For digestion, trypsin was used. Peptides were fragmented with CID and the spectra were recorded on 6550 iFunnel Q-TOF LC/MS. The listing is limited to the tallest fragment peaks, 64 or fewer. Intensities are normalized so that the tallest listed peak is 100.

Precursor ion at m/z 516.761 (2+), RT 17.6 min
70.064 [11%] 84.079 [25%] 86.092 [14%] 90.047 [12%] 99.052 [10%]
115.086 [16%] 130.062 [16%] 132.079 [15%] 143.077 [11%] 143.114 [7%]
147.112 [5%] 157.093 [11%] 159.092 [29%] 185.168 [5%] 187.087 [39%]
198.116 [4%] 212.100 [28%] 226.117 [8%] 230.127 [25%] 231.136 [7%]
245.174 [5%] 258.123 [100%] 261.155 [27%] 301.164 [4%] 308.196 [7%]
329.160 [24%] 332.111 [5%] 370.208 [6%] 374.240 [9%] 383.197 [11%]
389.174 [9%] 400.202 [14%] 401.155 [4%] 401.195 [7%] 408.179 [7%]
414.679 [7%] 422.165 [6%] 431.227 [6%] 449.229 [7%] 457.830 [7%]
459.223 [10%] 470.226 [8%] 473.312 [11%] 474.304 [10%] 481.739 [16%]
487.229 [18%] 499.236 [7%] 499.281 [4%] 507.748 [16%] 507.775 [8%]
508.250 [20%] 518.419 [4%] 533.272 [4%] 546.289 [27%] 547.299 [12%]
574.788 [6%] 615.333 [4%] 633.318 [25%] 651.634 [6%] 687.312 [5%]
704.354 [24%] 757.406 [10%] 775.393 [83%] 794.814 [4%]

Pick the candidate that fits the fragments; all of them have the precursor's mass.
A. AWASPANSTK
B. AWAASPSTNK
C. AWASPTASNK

Answer: B (AWAASPSTNK).

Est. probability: 0.99
Peaks accounted for: {"147.112": "y1", "261.155": "y2", "449.229": "y4", "546.289": "y5", "633.318": "y6", "704.354": "y7", "775.393": "y8", "258.123": "b2", "329.160": "b3", "487.229": "b5", "431.227": "y4-H2O", "230.127": "a2", "301.164": "a3", "507.748": "prec-H2O(2+)", "508.250": "prec-NH3(2+)", "70.064": "P immonium", "84.079": "K-NH3 immonium", "159.092": "W immonium"}